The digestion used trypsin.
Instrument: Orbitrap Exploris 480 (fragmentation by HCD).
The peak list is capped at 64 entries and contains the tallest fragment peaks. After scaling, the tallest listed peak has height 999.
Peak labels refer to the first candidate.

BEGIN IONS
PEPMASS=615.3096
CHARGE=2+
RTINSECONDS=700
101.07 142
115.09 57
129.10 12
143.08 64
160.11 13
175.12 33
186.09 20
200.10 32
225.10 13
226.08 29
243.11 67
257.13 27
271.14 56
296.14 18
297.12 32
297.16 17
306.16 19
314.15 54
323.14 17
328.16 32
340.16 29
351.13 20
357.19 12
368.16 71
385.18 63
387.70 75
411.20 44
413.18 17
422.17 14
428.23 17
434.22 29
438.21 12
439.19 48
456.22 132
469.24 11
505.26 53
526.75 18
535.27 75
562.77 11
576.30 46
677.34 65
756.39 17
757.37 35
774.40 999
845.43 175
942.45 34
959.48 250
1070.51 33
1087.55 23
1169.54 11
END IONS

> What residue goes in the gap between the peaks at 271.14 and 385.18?
That is a gap of 114.04, so it matches asparagine (N) (residue mass 114.04).

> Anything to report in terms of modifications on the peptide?
No, nothing to report.

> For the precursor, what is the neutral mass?
1228.605 Da, from (m/z − 1.00728) × 2.

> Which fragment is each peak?
774.40 (y7), 959.48 (y9), 845.43 (y8), 101.07 (immonium Q), 456.22 (b5), 535.27 (b6-H2O), 387.70 (y7^2), 368.16 (b4-NH3), 243.11 (int QN), 677.34 (y6), 143.08 (b2), 385.18 (b4), 115.09 (a2), 271.14 (b3), 314.15 (int AQN), 505.26 (y4), 439.19 (b5-NH3), 576.30 (y5), 411.20 (int QNAP), 757.37 (y7-NH3), 942.45 (y9-NH3), 1070.51 (y10-NH3), 175.12 (y1), 200.10 (int AQ), 434.22 (y3), 186.09 (int NA), 306.16 (y2), 756.39 (y7-H2O), 428.23 (a5), 438.21 (b5-H2O), 357.19 (a4), 469.24 (int PTAAQ)

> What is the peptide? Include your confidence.
AAQNAPTAAQMR
Match confidence: secure, 99%
Other candidates: nothing close